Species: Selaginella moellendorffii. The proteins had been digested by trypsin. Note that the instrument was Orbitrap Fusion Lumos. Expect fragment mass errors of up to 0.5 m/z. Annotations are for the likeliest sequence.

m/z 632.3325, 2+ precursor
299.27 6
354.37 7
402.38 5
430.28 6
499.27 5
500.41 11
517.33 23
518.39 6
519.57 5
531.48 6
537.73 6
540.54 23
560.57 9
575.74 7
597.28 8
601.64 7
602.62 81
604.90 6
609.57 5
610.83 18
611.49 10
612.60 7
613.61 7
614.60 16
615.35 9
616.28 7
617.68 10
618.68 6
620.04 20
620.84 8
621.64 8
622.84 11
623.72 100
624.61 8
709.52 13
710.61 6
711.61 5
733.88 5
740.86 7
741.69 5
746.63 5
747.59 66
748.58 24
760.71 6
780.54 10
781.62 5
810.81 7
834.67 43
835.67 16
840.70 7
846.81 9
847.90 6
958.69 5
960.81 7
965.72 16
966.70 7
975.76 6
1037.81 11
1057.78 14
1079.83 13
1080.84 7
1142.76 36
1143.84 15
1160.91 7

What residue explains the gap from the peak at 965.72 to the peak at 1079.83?
Gap of 114.11 observed, consistent with residue mass 114.04 for asparagine (N).

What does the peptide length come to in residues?
Number of residues: 11.

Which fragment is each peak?
747.59 = y6 | 834.67 = y7 | 965.72 = y8 | 1079.83 = y9 | 540.54 = y9²⁺ | 299.27 = b3 | 430.28 = b4 | 517.33 = b5 | 614.60 = b6 | 975.76 = b9 | 500.41 = b5-NH3 | 958.69 = b9-NH3 | 597.28 = y10²⁺ or b6-NH3 | 623.72 = prec-H2O²⁺ | 518.39 = b5+i | 748.58 = y6+i | 835.67 = y7+i | 966.70 = y8+i | 1080.84 = y9+i

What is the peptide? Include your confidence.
{"ALNMSPTFLNR": "99%"}

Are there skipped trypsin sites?
Zero missed sites.

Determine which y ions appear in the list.
y6, y7, y8 and y9.

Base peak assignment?
At m/z 623.72 the ion is prec-H2O²⁺, which denotes the whole peptide after loss of water.

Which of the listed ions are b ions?
b3, b4, b5, b6 and b9.